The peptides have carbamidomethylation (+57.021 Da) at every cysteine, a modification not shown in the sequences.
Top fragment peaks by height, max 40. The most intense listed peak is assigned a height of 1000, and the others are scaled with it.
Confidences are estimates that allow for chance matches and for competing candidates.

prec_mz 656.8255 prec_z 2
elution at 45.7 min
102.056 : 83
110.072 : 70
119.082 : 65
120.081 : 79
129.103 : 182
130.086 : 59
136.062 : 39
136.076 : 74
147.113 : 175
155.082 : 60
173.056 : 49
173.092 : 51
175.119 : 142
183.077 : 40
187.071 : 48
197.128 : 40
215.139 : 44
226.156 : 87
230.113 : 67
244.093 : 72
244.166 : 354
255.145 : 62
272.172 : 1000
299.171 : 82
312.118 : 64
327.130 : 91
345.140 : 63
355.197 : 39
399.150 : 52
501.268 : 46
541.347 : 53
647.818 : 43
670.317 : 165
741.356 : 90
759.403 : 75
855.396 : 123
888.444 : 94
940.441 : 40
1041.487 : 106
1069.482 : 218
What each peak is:
m/z 244.166: y2
m/z 1069.482: b9
m/z 129.103: y1-18
m/z 147.113: y1
m/z 1041.487: a9
m/z 888.444: y7
m/z 226.156: y2-18
m/z 102.056: E immonium
m/z 759.403: y6
m/z 312.118: b3
m/z 155.082: a2
m/z 130.086: y1-17
m/z 501.268: y8^2
m/z 647.818: precursor-18^2
m/z 183.077: b2
m/z 940.441: b8
m/z 355.197: y3-18
Peptide: [-17.0265]-QAEIETREEPK (99%)
Formula: C55H89N15O22; Calculated monoisotopic mass: 1311.6307 Da; Precursor mass error: +4.4 ppm; Intensity explained: 40%; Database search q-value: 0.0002; Species: Caenorhabditis elegans

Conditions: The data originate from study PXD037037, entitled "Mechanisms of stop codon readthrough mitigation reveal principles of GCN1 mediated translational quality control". The study covers Caenorhabditis elegans and Homo sapiens. Protease: trypsin. Fragmentation was carried out by HCD, with Q Exactive HF as the instrument.